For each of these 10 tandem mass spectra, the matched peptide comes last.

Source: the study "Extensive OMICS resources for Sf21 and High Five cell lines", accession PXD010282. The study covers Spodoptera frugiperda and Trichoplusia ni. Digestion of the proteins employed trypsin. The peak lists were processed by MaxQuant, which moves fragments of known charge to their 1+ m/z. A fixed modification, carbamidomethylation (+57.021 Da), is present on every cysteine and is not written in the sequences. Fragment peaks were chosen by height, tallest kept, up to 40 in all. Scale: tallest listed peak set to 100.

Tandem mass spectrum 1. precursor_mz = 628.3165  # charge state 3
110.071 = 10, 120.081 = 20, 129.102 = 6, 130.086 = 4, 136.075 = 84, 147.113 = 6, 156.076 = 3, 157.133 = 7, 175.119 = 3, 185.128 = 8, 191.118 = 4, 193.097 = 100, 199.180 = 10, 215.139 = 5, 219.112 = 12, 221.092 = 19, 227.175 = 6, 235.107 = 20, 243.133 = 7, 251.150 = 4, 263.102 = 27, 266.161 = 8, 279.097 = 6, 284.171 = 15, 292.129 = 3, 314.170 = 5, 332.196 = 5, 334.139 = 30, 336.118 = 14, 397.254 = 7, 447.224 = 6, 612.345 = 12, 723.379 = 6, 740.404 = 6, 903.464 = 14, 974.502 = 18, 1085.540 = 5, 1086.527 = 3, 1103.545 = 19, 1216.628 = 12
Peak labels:
147.113,y1+ +K
284.171,y2+ +H
397.254,y3+ +L
612.345,y5+ +SQ
740.404,y6+ +Q
903.464,y7+ +Y
974.502,y8+ +A
1103.545,y9+ +E
1216.628,y10+ +L
221.092,b2+ +GY
336.118,b3+ +D
129.102,y1-H2O+
130.086,y1-NH3+
266.161,y2-H2O+
723.379,y6-NH3+
1085.540,y9-H2O+
1086.527,y9-NH3+
193.097,a2+
157.133,AL-CO internal
185.128,AL internal
191.118,FA-CO internal
199.180,LL-CO internal
215.139,LE-CO internal
219.112,FA internal
227.175,LL internal
235.107,AY internal
243.133,LE internal
251.150,LH internal
263.102,DF internal
279.097,YD internal
292.129,YQ internal
314.170,LEA internal
332.196,FAL internal
334.139,DFA internal
447.224,DFAL internal
110.071,imm. H
120.081,imm. F
136.075,imm. Y
Leading candidate: GYDFALLEAYQSQLHK
Probability correct: 99%
PTMs: none
Elemental formula: C87H127N21O26
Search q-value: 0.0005

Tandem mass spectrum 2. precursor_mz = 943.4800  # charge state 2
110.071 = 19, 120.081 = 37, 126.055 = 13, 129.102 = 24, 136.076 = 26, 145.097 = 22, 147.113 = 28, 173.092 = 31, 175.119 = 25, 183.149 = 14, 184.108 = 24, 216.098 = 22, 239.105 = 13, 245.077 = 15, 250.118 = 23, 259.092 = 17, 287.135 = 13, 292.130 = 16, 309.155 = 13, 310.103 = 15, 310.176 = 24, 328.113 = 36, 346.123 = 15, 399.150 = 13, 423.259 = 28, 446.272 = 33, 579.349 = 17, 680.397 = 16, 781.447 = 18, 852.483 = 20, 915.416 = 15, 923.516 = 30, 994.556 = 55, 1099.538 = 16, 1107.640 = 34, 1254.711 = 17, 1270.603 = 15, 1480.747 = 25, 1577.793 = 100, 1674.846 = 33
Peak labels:
147.113,y1+ +K
310.176,y2+ +Y
423.259,y3+ +L
579.349,y5+ +GV
680.397,y6+ +T
781.447,y7+ +T
852.483,y8+ +A
923.516,y9+ +A
994.556,y10+ +A
1107.640,y11+ +I
1254.711,y12+ +F
245.077,b2+ +ED
346.123,b3+ +T
129.102,y1-H2O+
328.113,b3-H2O+
399.150,b4-H2O+
145.097,TA-CO internal
173.092,TA internal
216.098,NT internal
287.135,TAN internal
120.081,imm. F
136.076,imm. Y
Leading candidate: EDTANTFIAAATTGVLYK
Probability correct: 99%
PTMs: none
Elemental formula: C84H132N20O29
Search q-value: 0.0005

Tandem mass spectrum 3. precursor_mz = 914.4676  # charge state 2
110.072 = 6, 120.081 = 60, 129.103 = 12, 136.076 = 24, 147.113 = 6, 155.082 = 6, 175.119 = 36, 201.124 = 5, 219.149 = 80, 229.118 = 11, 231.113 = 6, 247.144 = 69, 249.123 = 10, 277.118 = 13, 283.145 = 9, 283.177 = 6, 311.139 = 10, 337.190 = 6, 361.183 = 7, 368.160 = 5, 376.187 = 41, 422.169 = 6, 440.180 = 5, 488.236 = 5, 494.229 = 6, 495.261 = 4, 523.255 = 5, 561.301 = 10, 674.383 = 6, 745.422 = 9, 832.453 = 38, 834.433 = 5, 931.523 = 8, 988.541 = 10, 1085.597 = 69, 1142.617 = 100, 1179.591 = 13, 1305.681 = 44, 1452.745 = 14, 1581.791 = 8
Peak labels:
175.119,y1+ +R
361.183,y3+ +AD
561.301,y5+ +SI
674.383,y6+ +L
745.422,y7+ +A
832.453,y8+ +S
931.523,y9+ +V
988.541,y10+ +G
1085.597,y11+ +P
1142.617,y12+ +G
1305.681,y13+ +Y
1452.745,y14+ +F
1581.791,y15+ +E
247.144,b2+ +FV
376.187,b3+ +E
523.255,b4+ +F
219.149,a2+
495.261,a4+
155.082,GP internal
201.124,LS internal
229.118,VE internal
249.123,EF-CO internal
277.118,EF internal
283.145,FY-CO internal
311.139,FY internal
368.160,FYG internal
422.169,EFY-H2O internal
440.180,EFY internal
120.081,imm. F
136.076,imm. Y
Leading candidate: FVEFYGPGVSALSIADR
Probability correct: 99%
PTMs: none
Elemental formula: C85H126N20O25
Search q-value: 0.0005

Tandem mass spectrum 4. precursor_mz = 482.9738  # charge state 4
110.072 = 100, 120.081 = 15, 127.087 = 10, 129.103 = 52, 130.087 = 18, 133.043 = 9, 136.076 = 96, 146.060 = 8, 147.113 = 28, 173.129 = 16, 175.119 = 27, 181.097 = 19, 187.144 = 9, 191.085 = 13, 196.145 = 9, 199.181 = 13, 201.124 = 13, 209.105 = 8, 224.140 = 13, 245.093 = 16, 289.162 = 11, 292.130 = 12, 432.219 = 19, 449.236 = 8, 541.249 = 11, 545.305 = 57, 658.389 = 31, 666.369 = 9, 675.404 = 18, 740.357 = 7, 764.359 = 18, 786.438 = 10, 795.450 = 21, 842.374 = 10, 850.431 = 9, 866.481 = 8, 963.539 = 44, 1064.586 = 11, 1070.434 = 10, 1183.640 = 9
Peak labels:
175.119,y1+ +R
432.219,y3+ +QE
545.305,y4+ +L
658.389,y5+ +I
795.450,y6+ +H
866.481,y7+ +A
963.539,y8+ +P
1064.586,y9+ +T
1183.640,y10-H2O+
1070.434,b10-CH4SO+
191.085,a2+
209.105,AH internal
110.072,imm. H
133.043,imm. C(cam)
136.076,imm. Y
Leading candidate: M[+15.9949]AYCDAHTPAHILQER
Probability correct: 99%
PTMs: oxidation on M1
Elemental formula: C81H125N25O26S2
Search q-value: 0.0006

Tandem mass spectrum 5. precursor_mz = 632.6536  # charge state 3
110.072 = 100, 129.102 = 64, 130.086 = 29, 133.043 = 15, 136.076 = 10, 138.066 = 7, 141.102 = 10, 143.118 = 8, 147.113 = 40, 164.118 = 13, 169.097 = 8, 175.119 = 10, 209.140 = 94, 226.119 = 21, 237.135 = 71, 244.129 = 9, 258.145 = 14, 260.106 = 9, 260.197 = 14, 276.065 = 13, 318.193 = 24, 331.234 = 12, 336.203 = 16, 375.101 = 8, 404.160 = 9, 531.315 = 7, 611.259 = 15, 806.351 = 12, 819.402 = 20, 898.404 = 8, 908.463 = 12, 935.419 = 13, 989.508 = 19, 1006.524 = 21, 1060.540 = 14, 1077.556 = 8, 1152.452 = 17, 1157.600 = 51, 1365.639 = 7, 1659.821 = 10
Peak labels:
147.113,y1+ +K
260.197,y2+ +L
331.234,y3+ +A
531.315,y5+ +AE
819.402,y7+ +CQ
989.508,y9+ +GL
1060.540,y10+ +A
1157.600,y11+ +P
1659.821,y15+
237.135,b2+ +HV
336.203,b3+ +V
611.259,b5+ +CD
1077.556,b10+
1365.639,b12+ +CQ
129.102,y1-H2O+
130.086,y1-NH3+
318.193,b3-H2O+
209.140,a2+
141.102,PA-CO internal
169.097,PA internal
226.119,PAG internal
244.129,DK internal
260.106,VC internal
276.065,CD internal
404.160,CDK internal
110.072,imm. H
133.043,imm. C(cam)
Leading candidate: HVVCDKPAGLCQAEALK
Probability correct: 99%
PTMs: only the fixed ones
Elemental formula: C80H134N24O25S2
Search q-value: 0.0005

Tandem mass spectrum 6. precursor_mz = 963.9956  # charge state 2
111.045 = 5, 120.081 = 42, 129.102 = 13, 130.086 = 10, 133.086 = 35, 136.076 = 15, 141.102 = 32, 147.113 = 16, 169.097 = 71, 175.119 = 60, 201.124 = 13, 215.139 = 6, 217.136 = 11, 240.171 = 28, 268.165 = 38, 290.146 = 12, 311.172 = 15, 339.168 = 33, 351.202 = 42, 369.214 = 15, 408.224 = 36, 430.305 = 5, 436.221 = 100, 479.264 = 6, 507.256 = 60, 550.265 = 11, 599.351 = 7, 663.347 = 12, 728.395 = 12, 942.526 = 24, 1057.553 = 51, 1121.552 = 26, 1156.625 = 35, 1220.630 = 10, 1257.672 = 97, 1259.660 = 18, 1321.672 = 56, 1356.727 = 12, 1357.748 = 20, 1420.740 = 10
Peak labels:
175.119,y1+ +R
290.146,y2+ +D
550.265,y4+ +LM[+15.9949]
663.347,y5+ +L
1121.552,y9+
1220.630,y10+ +V
1321.672,y11+ +T
1420.740,y12+ +V
339.168,b3+ +[-17.0265]-QNL
436.221,b4+ +P
507.256,b5+ +A
599.351,y5-CH4SO+
728.395,y6-CH4SO+
942.526,y8-CH4SO+
1057.553,y9-CH4SO+
1156.625,y10-CH4SO+
1257.672,y11-CH4SO+
311.172,a3+
408.224,a4+
479.264,a5+
268.165,PAV internal
369.214,PAVT internal
Leading candidate: [-17.0265]-QNLPAVTVDTLELLM[+15.9949]DR
Probability correct: 99%
PTMs: cyclisation to pyroglutamate on the N-terminus and oxidation on M15
Elemental formula: C83H139N21O29S
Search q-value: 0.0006

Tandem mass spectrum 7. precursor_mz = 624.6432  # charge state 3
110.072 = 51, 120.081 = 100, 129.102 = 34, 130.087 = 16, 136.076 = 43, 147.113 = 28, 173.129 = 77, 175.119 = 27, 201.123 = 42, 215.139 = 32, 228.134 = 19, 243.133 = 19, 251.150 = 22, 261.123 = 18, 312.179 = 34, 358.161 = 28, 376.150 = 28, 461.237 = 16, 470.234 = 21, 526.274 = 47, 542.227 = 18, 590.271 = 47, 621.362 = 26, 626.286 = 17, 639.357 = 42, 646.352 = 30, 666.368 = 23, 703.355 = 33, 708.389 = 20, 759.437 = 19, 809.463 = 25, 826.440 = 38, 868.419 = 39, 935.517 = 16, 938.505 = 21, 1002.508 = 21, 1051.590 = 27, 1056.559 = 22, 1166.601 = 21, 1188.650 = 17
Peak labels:
175.119,y1+ +R
590.271,y5+
703.355,y6+ +L
1002.508,y9+ +EAV
526.274,y5-CH4SO+
639.357,y6-CH4SO+
809.463,y8-CH4SO+
938.505,y9-CH4SO+
1051.590,y10-CH4SO+
1188.650,y11-CH4SO+
110.072,imm. H
136.076,imm. Y
Leading candidate: MPYDLHLEAVLGNM[+15.9949]PR
Probability correct: 90%
PTMs: oxidation on M14
Elemental formula: C82H130N22O24S2
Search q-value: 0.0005

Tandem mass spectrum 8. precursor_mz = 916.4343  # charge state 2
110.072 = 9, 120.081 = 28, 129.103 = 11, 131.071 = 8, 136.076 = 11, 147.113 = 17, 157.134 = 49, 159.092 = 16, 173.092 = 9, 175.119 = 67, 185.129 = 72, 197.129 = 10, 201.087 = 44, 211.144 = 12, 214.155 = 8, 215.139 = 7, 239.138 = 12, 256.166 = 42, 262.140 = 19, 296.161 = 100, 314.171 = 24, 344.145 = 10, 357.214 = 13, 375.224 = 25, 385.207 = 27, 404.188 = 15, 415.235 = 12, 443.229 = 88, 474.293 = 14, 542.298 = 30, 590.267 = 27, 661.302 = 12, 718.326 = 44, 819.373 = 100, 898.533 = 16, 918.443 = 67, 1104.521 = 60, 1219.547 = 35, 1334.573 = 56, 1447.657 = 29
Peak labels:
175.119,y1+ +R
404.188,y3+ +ND
590.267,y4+ +W
661.302,y5+ +A
718.326,y6+ +G
819.373,y7+ +T
918.443,y8+ +V
1104.521,y9+ +W
1219.547,y10+ +D
1334.573,y11+ +D
1447.657,y12+ +L
185.129,b2+ +AL
256.166,b3+ +A
385.207,b4+ +E
157.134,a2+
357.214,a4+
173.092,AE-CO internal
201.087,AE internal
296.161,LAE-H2O internal
314.171,LAE internal
344.145,LDD internal
159.092,imm. W
Leading candidate: ALAELDDWVTGAWNDR
Probability correct: 99%
PTMs: none
Elemental formula: C81H118N22O27
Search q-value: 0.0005

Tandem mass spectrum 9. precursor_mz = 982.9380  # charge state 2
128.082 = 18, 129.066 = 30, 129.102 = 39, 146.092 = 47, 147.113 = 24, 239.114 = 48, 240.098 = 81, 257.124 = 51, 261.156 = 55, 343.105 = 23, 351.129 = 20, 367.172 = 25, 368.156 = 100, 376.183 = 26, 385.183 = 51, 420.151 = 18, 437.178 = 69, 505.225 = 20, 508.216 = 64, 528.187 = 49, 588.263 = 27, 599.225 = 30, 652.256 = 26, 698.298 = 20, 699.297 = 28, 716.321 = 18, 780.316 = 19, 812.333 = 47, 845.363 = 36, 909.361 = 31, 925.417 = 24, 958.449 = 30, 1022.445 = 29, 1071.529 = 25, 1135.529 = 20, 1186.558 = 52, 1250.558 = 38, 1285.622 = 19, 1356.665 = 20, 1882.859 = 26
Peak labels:
147.113,y1+ +K
261.156,y2+ +N
376.183,y3+ +D
505.225,y4+ +E
652.256,y5+ +M[+15.9949]
780.316,y6+ +Q
909.361,y7+ +E
1022.445,y8+ +L
1135.529,y9+ +L
1250.558,y10+ +D
257.124,b2+ +QQ
385.183,b3+ +Q
129.102,y1-H2O+
588.263,y5-CH4SO+
716.321,y6-CH4SO+
845.363,y7-CH4SO+
958.449,y8-CH4SO+
1071.529,y9-CH4SO+
1186.558,y10-CH4SO+
1285.622,y11-CH4SO+
1356.665,y12-CH4SO+
239.114,b2-H2O+
240.098,b2-NH3+
367.172,b3-H2O+
368.156,b3-NH3+
528.187,b4-NH3+
599.225,b5-NH3+
698.298,b6-NH3+
812.333,b7-H2O+
925.417,b8-H2O+
Leading candidate: QQQCAVDLLEQM[+15.9949]EDNK
Probability correct: 99%
PTMs: oxidation on M12
Elemental formula: C78H129N23O32S2
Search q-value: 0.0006

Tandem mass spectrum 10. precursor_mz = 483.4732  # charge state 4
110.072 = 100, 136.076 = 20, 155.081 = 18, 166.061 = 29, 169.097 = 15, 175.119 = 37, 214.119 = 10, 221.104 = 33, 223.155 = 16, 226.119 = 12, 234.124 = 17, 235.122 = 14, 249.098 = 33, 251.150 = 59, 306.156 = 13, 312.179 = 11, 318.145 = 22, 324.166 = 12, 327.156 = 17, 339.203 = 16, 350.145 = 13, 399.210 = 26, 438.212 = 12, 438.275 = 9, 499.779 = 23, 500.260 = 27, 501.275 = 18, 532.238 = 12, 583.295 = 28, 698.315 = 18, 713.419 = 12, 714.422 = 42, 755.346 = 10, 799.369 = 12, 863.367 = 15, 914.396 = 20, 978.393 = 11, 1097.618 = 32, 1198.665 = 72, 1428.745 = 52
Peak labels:
175.119,y1+ +R
312.179,y2+ +H
399.210,y3+ +S
500.260,y4+ +T
863.367,y7+ +TDM[+15.9949]
978.393,y8+ +D
214.119,b2+ +VN
583.295,y5-CH4SO+
799.369,y7-CH4SO+
914.396,y8-CH4SO+
306.156,SVH-H2O internal
318.145,PGY internal
324.166,SVH internal
438.212,NSVH internal
532.238,PGYVD internal
110.072,imm. H
136.076,imm. Y
Leading candidate: VNSVHPGYVDTDM[+15.9949]TSHR
Probability correct: 90%
PTMs: oxidation on M13
Elemental formula: C80H123N25O29S
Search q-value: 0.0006